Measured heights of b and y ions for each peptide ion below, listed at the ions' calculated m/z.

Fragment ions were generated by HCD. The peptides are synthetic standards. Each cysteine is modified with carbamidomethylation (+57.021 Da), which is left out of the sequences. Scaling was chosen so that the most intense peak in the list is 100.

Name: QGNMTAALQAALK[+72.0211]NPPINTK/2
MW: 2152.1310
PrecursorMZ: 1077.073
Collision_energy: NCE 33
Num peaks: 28
147.113 2 y1
186.087 4 b2
248.160 3 y2
300.130 11 b3
362.203 9 y3
431.171 3 b4
475.287 1 y4
532.218 1 b5
572.340 10 y5
584.340 1 y10²⁺
603.255 2 b6
669.393 100 y6
674.293 3 b7
783.436 17 y7
787.377 2 b8
915.435 2 b9
983.552 6 y8
986.472 2 b10
1057.510 2 b11
1096.636 5 y9
1167.673 7 y10
1170.594 1 b12
1238.710 8 y11
1366.769 6 y12
1479.853 6 y13
1550.890 5 y14
1621.927 2 y15
1722.975 1 y16

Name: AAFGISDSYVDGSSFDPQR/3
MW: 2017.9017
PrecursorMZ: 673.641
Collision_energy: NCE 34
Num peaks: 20
143.081 5 b2
175.119 23 y1
200.619 2 y3²⁺
290.150 2 b3
347.171 13 b4
400.230 100 y3
460.255 5 b5
515.257 15 y4
547.287 2 b6
662.314 17 b7
662.326 17 y5
749.346 22 b8
749.358 22 y6
836.390 6 y7
893.411 20 y8
912.410 4 b9
1008.438 29 y9
1107.506 5 y10
1270.559 2 b13
1270.570 2 y11

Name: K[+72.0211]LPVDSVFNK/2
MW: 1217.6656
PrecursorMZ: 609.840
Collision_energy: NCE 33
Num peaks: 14
147.113 7 y1
261.156 6 y2
314.207 13 b2
408.224 17 y3
411.260 2 b3
453.240 20 y8²⁺
507.293 4 y4
509.782 1 y9²⁺
510.329 1 b4
594.325 11 y5
709.352 21 y6
808.420 9 y7
905.473 100 y8
1018.557 3 y9